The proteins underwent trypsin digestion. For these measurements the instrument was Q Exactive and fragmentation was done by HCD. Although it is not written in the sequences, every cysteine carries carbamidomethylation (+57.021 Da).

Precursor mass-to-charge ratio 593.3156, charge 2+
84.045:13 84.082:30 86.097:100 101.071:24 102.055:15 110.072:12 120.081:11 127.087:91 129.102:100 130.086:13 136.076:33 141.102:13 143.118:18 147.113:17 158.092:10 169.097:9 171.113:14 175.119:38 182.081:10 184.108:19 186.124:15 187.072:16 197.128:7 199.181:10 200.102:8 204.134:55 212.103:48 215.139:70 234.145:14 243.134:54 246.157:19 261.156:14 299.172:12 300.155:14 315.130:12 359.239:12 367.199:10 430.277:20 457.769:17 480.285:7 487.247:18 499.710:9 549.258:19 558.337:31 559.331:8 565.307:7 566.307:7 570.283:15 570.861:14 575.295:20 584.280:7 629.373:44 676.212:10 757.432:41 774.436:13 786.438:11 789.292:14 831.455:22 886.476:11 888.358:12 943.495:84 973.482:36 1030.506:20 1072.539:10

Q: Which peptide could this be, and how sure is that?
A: LEGEQAQALAR
Conf.: 99%

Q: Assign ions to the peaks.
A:
- y1, 175.119
- y2, 246.157
- y3, 359.239
- y4, 430.277
- y5, 558.337
- y6, 629.373
- y7, 757.432
- y8, 886.476
- y9, 943.495
- y10, 1072.539
- b2, 243.134
- b3, 300.155
- y1-NH3, 158.092
- a2, 215.139
- internal GEQ, 315.130
- imm(E-H2O), 84.045
- imm(L/I), 86.097
- imm(Q), 101.071
- imm(E), 102.055

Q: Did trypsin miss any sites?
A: There are none.

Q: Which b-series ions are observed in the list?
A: b2 and b3.